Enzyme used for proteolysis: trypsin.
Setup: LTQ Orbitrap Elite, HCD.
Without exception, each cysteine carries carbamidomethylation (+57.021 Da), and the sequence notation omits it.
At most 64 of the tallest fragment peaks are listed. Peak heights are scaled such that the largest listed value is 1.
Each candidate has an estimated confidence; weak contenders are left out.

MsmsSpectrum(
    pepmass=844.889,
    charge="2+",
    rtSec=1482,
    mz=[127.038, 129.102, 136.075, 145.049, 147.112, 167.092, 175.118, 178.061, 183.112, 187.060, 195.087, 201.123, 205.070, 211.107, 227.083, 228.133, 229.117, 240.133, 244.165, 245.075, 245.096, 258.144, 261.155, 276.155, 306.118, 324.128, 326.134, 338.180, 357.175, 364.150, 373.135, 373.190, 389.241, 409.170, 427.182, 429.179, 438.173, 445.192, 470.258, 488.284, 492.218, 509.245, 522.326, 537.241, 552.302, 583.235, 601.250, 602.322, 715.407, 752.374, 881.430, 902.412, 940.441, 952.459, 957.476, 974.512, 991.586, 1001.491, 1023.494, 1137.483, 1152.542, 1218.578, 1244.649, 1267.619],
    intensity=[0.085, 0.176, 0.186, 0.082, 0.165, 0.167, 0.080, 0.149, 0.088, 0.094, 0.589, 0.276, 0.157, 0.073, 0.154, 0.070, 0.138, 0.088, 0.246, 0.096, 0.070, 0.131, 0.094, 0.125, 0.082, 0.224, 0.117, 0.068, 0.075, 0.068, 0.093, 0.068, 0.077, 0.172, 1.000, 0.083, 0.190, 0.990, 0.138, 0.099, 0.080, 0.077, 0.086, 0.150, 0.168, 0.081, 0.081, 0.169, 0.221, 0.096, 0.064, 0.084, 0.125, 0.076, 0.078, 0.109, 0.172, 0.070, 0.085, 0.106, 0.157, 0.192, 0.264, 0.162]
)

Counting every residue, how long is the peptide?
15 amino acid residues.

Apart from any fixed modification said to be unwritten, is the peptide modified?
Yes: deamidation on Q9.

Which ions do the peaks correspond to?
y1 at 147.112, y2 at 276.155, y3 at 389.241, y4 at 552.302, y6 at 752.374, y7 at 881.430, y8 at 952.459, y9 at 1023.494, y10 at 1152.542, b2 at 195.087, b3 at 324.128, b4 at 438.173, b5 at 537.241, b11 at 1137.483, y1-H2O at 129.102, y2-H2O at 258.144, b3-H2O at 306.118, a2 at 167.092, a5 at 509.245, internal AEY at 364.150, Imm-Y at 136.075

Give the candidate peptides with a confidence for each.
1) GHENVEAAQ(deam)AEYIEK 99%

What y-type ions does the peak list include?
y1, y2, y3, y4, y6, y7, y8, y9 and y10.

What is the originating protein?
Propionyl-CoA carboxylase beta chain, mitochondrial (PCCB, P05166), residues 475 to 489.

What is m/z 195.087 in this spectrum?
The ion observed at m/z 195.087 is b2. It represents the first 2 residues (GH), charge 1+.

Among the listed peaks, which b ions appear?
b2, b3, b4, b5 and b11.